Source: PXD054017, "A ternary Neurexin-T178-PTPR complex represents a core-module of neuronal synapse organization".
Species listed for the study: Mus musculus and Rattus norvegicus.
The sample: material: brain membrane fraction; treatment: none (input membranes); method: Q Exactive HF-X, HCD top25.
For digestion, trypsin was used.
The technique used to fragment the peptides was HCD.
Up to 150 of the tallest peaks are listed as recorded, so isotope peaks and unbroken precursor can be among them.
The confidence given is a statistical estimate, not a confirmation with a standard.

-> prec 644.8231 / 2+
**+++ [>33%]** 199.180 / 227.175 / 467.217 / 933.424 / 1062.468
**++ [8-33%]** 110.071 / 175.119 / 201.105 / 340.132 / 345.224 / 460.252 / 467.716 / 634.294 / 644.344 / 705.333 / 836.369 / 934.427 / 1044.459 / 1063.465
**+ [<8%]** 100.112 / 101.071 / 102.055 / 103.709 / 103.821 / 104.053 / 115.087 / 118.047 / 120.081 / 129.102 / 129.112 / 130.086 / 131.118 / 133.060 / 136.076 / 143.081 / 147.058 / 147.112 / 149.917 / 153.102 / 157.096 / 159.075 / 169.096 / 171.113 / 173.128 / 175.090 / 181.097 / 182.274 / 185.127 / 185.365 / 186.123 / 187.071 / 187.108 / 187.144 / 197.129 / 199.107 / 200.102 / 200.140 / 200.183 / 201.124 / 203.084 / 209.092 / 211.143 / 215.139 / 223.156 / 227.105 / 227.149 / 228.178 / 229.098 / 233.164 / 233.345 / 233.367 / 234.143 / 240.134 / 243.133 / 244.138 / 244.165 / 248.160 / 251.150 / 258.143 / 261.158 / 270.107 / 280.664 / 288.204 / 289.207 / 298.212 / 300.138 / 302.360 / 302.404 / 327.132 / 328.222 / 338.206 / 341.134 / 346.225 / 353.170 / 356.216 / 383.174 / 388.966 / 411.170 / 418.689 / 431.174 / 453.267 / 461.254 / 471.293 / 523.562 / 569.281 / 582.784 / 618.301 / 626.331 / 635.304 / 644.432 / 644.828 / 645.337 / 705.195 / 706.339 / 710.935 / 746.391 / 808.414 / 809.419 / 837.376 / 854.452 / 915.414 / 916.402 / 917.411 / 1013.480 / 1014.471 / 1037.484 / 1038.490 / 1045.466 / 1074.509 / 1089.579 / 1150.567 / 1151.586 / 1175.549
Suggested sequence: IIEPMAC(pam)DGLR
Est. probability: 0.90
Other contenders: n/a
Mods: propionamide on C7; Elemental formula: C54H93N15O17S2; Calculated monoisotopic mass: 1287.6315 Da; Precursor error: +0.1 ppm; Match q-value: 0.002; Observed mass: 1287.632 Da; Stretches of unproven order: none
Fragment annotation: 933.424: y8 | 199.180: a2 | 227.175: b2 | 1062.468: y9 | 467.217: y8++ | 705.333: y6 | 934.427: y8 isotope | 345.224: y3 | 634.294: y5 | 836.369: y7 | 1063.465: y9 isotope | 175.119: y1 | 467.716: y8++ isotope | 460.252: y4 | 201.105: internal-PM-CO | 1044.459: y9-H2O | 243.133: internal-IE | 288.204: y2 | 356.216: b3 | 104.053: imm M | 215.139: internal-IE-CO | 706.339: y6 isotope | 229.098: internal-PM | 1045.466: y9-H2O isotope | 209.092: internal-EP-H2O | 200.183: a2 isotope | 644.828: parent++ | 645.337: parent++ isotope | 1175.549: y10 | 837.376: y7 isotope | 102.055: imm E | 635.304: y5 isotope | 228.178: b2 isotope | 300.138: internal-PMA | 418.689: y7++ | 353.170: y6++ | 916.402: y8-NH3 | 915.414: y8-H2O | 328.222: a3 | 289.207: y2 isotope | 129.112: imm R | 175.090: internal-MA-CO | 171.113: internal-GL | 346.225: y3 isotope | 203.084: internal-MA | 461.254: y4 isotope | 917.411: y8-NH3 isotope | 338.206: b3-H2O | 244.138: internal-IE isotope | 453.267: b4 | 199.107: internal-EP-CO | 227.105: internal-EP